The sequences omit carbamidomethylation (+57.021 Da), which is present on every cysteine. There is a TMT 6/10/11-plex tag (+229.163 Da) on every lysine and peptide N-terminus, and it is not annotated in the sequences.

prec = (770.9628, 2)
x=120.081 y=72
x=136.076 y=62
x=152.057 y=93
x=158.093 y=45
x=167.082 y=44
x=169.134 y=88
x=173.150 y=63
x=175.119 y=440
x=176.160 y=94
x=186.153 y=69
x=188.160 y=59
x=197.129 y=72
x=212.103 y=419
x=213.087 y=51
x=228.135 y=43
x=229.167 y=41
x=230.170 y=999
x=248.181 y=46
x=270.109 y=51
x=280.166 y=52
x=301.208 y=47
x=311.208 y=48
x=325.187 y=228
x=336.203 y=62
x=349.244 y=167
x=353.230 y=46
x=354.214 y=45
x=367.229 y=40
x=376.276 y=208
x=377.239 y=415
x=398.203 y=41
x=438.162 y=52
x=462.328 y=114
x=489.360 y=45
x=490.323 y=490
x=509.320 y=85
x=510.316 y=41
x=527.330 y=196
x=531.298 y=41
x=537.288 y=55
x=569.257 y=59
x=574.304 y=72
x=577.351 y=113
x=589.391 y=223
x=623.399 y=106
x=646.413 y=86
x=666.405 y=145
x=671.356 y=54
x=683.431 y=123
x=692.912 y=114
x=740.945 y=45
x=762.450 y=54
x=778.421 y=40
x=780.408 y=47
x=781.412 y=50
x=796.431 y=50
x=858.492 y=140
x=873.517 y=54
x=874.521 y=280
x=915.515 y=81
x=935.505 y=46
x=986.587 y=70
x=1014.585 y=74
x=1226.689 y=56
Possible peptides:
#1 FLVGPDGVPVRR, 99%
Monoisotopic mass: 1539.9088 Da | Error: +1.4 ppm | Bond coverage: 8 of 11 | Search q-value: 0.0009 | Protein: Glutathione peroxidase 1 (Gpx1, P11352) | Protein positions: 165-176 | Protein's organism: Mus musculus | Measured neutral mass: 1539.911 Da
Fragment ions: 175.12: y1, 683.43: y6, 377.24: b1, 490.32: b2, 589.39: b3, 646.41: b4, 858.49: b6, 915.52: b7, 1014.59: b8, 158.09: y1-NH3, 510.32: y4-NH3, 666.41: y6-NH3, 935.51: y9-NH3, 349.24: a1, 462.33: a2, 986.59: a8, 762.45: parent-NH3 2+, 270.11: int GPD, 353.23: int PVR, 120.08: immonium F, 230.17: intact tag

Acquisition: Sample source (organism): Mus musculus. Experimental condition: material: liver. Digestion protease: trypsin. The spectra were recorded on Q Exactive HF.